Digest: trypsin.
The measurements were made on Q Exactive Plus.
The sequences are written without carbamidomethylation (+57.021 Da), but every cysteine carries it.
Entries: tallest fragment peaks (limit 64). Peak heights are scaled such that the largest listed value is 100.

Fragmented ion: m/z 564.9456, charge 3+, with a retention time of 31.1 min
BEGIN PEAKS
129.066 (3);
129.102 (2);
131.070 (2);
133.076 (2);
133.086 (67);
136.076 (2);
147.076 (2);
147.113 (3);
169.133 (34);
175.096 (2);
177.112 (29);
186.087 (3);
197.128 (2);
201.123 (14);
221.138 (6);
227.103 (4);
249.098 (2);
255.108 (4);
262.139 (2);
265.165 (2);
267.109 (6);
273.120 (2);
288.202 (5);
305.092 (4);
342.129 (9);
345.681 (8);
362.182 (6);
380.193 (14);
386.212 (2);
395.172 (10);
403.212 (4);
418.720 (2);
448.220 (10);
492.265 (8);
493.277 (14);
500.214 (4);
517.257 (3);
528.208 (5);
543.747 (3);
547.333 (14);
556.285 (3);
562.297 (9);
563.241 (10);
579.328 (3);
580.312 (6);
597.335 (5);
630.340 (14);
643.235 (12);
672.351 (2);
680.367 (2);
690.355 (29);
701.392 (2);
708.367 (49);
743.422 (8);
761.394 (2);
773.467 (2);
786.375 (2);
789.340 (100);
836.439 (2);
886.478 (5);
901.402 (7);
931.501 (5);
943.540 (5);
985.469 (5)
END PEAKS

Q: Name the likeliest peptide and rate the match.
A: EHLLSQPVPEDWDK (confidence 99%)

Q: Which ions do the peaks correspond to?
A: y1-H2O at 129.10, y1 at 147.11, internal-PV-CO at 169.13, internal-PV at 197.13, internal-LS at 201.12, internal-PE at 227.10, b2-H2O at 249.10, y2 at 262.14, b2 at 267.11, y4-H2O++ at 273.12, internal-PED at 342.13, b6-H2O++ at 345.68, b3-H2O at 362.18, b3 at 380.19, y6++ at 395.17, b7++ at 403.21, y3 at 448.22, b9-H2O++ at 492.27, b4 at 493.28, internal-PEDW at 528.21, b5-H2O at 562.30, y4 at 563.24, b5 at 580.31, internal-PEDWD at 643.24, b6-H2O at 690.36, b6 at 708.37, y6 at 789.34, b8-H2O at 886.48, y8 at 985.47

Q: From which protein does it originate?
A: Protein disulfide-isomerase (NEZAVI_LOCUS9495, A0A9P0HDX3), residues 354 to 367.

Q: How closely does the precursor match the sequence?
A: Calculated m/z 564.9458 implies an error of -0.3 ppm.